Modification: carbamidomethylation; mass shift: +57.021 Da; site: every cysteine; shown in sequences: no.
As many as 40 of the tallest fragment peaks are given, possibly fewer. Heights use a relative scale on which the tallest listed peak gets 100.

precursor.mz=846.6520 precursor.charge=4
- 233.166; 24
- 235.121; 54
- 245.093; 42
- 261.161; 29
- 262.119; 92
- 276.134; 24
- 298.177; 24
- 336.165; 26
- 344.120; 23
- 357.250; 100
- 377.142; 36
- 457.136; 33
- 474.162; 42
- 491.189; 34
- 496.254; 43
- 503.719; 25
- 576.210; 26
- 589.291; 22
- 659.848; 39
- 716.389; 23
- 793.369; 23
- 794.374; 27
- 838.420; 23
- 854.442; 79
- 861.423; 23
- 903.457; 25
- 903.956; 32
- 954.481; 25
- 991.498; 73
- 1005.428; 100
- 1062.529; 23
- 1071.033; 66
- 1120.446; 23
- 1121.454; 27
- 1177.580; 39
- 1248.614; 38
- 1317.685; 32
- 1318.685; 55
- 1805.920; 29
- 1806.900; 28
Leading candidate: FNNDFFQTTQPHTPFDVVAWHGNYYPIK - probable
Mass error: -1.4 ppm
Share of listed intensity explained: 57%
Bond coverage: 9 of 27
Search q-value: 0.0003
Residues whose order the peaks leave open: F1-N2, N3-D4, F5-Q10, P11-T13, P14-V18, G22-Y25, P26-K28
Fragment ions: 357.25 is y3 | 262.12 is b2 | 854.44 is y7 | 991.50 is y8 | 1071.03 is y18^2 | 235.12 is internal PH | 496.25 is y8^2 | 474.16 is b4-NH3 | 245.09 is b2-NH3 | 1177.58 is y9 | 1248.61 is y10 | 491.19 is b4 | 903.96 is y15^2+i | 336.17 is internal PHT | 903.46 is y15^2 | 276.13 is internal FQ | 344.12 is internal NND | 1062.53 is y18-NH3^2 | 589.29 is y9^2

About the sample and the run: Taxon: Verticillium dahliae JR2. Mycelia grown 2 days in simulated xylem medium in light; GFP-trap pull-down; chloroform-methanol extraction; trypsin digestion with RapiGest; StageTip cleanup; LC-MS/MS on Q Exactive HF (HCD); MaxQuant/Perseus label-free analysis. Sample details: strain: JR2; material: mycelium; medium: simulated xylem medium (liquid); time: 2 days. For digestion, trypsin was used. These are HCD spectra acquired on Q Exactive HF.